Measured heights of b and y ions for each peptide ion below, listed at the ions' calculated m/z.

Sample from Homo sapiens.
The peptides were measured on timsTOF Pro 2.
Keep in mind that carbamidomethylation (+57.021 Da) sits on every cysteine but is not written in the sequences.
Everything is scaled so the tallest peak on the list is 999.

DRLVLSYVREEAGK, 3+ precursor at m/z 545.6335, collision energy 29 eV
204.134	322	y_2
272.135	124	b_2
275.171	382	y_3
385.219	189	b_3
404.214	149	y_4
476.248	250	y_8²⁺
484.288	140	b_4
519.764	324	y_9²⁺
533.257	187	y_5
551.822	185	b_9²⁺
576.306	547	y_10²⁺
597.372	290	b_5
616.343	524	b_10²⁺
625.841	344	y_11²⁺
680.865	468	b_11²⁺
682.383	511	y_12²⁺
684.404	137	b_6
689.358	158	y_6
716.383	135	b_12²⁺
744.894	999	b_13²⁺
788.426	128	y_7
847.467	416	b_7
951.489	279	y_8
1038.521	292	y_9
1151.605	54	y_10

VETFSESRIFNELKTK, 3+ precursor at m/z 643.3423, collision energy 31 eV
248.160	535	y_2
477.234	635	b_4
618.359	776	y_10²⁺
618.382	694	y_5
732.425	629	y_6
799.930	552	y_13²⁺
850.454	999	y_14²⁺
914.976	482	y_15²⁺

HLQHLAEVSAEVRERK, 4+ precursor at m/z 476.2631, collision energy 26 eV
258.638	516	b_4²⁺
344.217	483	y_5²⁺
350.698	558	b_6²⁺
379.209	469	b_3
432.257	464	y_3
464.754	581	b_8²⁺
487.773	764	y_8²⁺
508.270	403	b_9²⁺
516.268	89	b_4
537.307	563	y_9²⁺
601.828	389	y_10²⁺
637.347	999	y_11²⁺
687.426	385	y_5
693.889	230	y_12²⁺
700.389	145	b_6
829.432	305	b_7
887.506	249	y_7
928.500	47	b_8

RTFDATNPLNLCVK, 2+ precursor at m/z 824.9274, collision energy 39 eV
406.212	677	y_3
519.296	551	y_4
520.251	999	b_4
633.339	716	y_5
806.379	716	b_7
843.476	574	y_7
1016.516	606	b_9
1129.603	393	y_10
1130.559	708	b_10
1243.643	551	b_11
1403.674	621	b_12

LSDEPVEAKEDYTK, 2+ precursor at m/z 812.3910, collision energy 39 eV
201.123	835	b_2
248.160	632	y_2
411.224	702	y_3
445.193	819	b_4
526.251	999	y_4
542.246	640	b_5
641.314	617	b_6
655.293	476	y_5
770.357	757	b_7
783.388	86	y_6
841.394	476	b_8
854.425	601	y_7
983.468	195	y_8
1098.531	624	b_10
1179.589	468	y_10
1213.558	468	b_11
1308.632	460	y_11
1376.622	343	b_12
1477.669	609	b_13

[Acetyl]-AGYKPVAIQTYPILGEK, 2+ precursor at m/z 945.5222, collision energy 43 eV
333.177	516	y_3
334.140	758	b_3
446.261	999	y_4
462.235	991	b_4
656.398	475	y_6
658.356	959	b_6
729.393	790	b_7
819.461	524	y_7
842.477	733	b_8
920.509	830	y_8
1048.567	524	y_9
1071.583	548	b_10
1161.651	806	y_10
1232.688	387	y_11
1234.647	838	b_11
1428.810	500	y_13
1557.868	540	b_14

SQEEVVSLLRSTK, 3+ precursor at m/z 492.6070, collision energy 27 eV
216.098	675	b_2
335.193	834	y_3
402.751	642	y_7²⁺
452.285	450	y_8²⁺
491.294	373	y_4
566.340	999	y_10²⁺
573.251	324	b_5
604.378	577	y_5
630.862	955	y_11²⁺
672.320	577	b_6
717.462	960	y_6
759.352	379	b_7
804.494	582	y_7
903.562	148	y_8
1002.631	577	y_9

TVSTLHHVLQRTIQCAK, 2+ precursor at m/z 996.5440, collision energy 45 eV
378.181	971	y_3
502.287	486	b_5
639.346	999	b_6
875.473	112	b_8
988.557	831	b_9
1353.742	345	y_11

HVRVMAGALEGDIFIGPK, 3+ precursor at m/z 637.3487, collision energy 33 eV
301.187	186	y_3
312.176	623	b_5²⁺
347.694	481	b_6²⁺
376.205	350	b_7²⁺
393.236	270	b_3
411.724	988	b_8²⁺
414.271	248	y_4
468.266	999	b_9²⁺
492.304	230	b_4
532.787	328	b_10²⁺
561.340	427	y_5
618.811	653	b_12²⁺
644.351	255	y_13²⁺
674.424	248	y_6
675.353	427	b_13²⁺
694.382	317	b_6
748.888	339	b_14²⁺
751.403	200	b_7
789.451	463	y_7
822.440	817	b_8
837.456	314	y_16²⁺
846.472	357	y_8
886.990	507	y_17²⁺
935.524	357	b_9
975.515	598	y_9
1088.599	299	y_10
1216.657	179	y_12
1236.615	230	b_12
1496.768	33	b_14

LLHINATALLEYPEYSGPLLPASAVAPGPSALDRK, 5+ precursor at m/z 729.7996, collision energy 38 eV
227.175	379	b_2
303.214	434	y_2
364.234	363	b_3
393.727	999	y_7²⁺
422.238	430	y_8²⁺
470.764	375	y_9²⁺
474.287	375	b_9²⁺
477.318	450	b_4
506.283	632	y_10²⁺
531.325	533	y_4
591.336	197	y_12²⁺
591.361	225	b_5
602.362	253	y_5
634.852	304	y_13²⁺
662.398	332	b_6
689.394	284	y_6
718.896	482	y_15²⁺
763.446	407	b_7
834.483	154	b_8
843.468	426	y_8
880.507	403	y_18²⁺
909.018	225	y_19²⁺
940.521	438	y_9
947.567	324	b_9
952.534	379	y_20²⁺
1011.558	399	y_10
1060.651	170	b_10
1110.627	454	y_11
1181.664	154	y_12
1189.694	344	b_11
1352.757	51	b_12
1436.786	201	y_15

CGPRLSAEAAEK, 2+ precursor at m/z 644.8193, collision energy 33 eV
418.230	671	y_4
705.341	999	y_7
871.409	933	b_8
942.446	715	b_9
1013.483	328	b_10
1142.526	860	b_11

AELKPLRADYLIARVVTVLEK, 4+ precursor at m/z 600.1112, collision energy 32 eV
314.171	870	b_3
389.239	831	y_3
497.788	999	b_9²⁺
579.319	709	b_10²⁺
589.356	483	y_5
787.492	516	y_7
805.972	574	b_14²⁺
873.517	193	y_15²⁺
994.568	451	b_9
1005.099	819	b_18²⁺

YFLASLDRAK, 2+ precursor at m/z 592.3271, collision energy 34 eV
311.139	441	b_2
374.251	311	y_3
424.223	999	b_3
489.278	203	y_4
602.362	638	y_5
689.394	486	y_6
760.431	669	y_7
873.515	372	y_8
966.504	175	b_8
1020.584	261	y_9